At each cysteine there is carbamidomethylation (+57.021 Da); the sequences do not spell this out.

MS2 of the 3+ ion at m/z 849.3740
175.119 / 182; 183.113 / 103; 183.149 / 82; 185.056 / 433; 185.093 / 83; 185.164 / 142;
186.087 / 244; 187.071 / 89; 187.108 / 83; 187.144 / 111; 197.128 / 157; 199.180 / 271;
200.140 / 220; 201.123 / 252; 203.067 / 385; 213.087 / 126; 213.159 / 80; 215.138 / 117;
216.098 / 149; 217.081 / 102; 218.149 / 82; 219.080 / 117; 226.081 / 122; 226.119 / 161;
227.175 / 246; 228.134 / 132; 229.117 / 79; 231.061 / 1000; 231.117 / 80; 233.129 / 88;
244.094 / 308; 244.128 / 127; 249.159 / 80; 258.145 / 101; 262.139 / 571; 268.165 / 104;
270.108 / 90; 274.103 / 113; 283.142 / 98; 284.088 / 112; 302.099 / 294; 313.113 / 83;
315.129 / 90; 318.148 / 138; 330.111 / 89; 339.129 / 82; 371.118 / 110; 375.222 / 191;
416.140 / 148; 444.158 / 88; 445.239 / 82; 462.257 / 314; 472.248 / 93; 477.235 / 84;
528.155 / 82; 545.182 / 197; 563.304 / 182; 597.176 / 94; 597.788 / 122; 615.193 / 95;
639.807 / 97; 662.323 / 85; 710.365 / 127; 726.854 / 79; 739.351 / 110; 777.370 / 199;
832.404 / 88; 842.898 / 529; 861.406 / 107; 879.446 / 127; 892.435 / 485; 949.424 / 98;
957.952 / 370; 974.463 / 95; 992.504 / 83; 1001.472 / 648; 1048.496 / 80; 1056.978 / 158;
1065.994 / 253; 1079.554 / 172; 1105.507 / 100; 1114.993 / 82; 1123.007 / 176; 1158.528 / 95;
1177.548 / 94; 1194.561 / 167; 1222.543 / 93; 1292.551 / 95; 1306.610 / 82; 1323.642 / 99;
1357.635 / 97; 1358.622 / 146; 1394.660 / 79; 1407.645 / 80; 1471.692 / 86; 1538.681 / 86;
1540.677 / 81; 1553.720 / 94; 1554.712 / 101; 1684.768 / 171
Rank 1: DDANESMVMTEEDRNVFTSIDK (99%)
Molecular formula: C103H164N28O43S2
Theoretical neutral mass: 2545.0948 Da
Bond coverage: 15 of 21
From protein: DNA topoisomerase 2 top-2 (top-2, Q23670)
Measured neutral mass: 2545.100 Da
Order not fixed by the main ion series: E12-V16, D21-K22
Marked peaks: 183.113 [int(SI-18)]; 186.087 [int(AN)]; 187.071 [int(DA)]; 201.123 [int(SI)]; 203.067 [a2]; 216.098 [int(NE-28)]; 217.081 [int(ES)]; 219.080 [int(SM)]; 226.081 [int(NE-18)]; 229.117 [int(ID)]; 231.061 [b2]; 231.117 [int(MV)]; 244.094 [int(NE)]; 244.128 [y2-18]; 262.139 [y2]; 274.103 [a3]; 284.088 [b3-18]; 302.099 [b3]; 315.129 [int(ANE)]; 318.148 [int(SMV)]; 375.222 [y3]; 416.140 [b4]; 462.257 [y4]; 528.155 [b5-17]; 545.182 [b5]; 563.304 [y5]; 615.193 [b6-17]; 662.323 [y11^2+]; 710.365 [y6]; 726.854 [y12^2+]; 777.370 [y13^2+]; 842.898 [y14^2+]; 892.435 [y15^2+]; 949.424 [y16-17^2+]; 957.952 [y16^2+]; 1001.472 [y17^2+]; 1056.978 [y18-18^2+]; 1065.994 [y18^2+]; 1123.007 [y19^2+]; 1158.528 [y20^2+]; 1306.610 [y11-17]; 1323.642 [y11]; 1553.720 [y13]; 1554.712 [y13 isotope]; 1684.768 [y14]

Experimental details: Species listed for the study: Caenorhabditis elegans and Homo sapiens. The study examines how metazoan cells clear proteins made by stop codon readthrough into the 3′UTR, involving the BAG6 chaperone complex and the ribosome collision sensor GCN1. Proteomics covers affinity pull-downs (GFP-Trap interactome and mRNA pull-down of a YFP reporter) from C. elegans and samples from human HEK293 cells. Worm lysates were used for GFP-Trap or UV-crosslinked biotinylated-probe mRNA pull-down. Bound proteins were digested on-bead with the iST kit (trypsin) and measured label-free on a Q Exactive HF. Protein digestion was performed with trypsin. Run on Q Exactive HF, fragmented with HCD.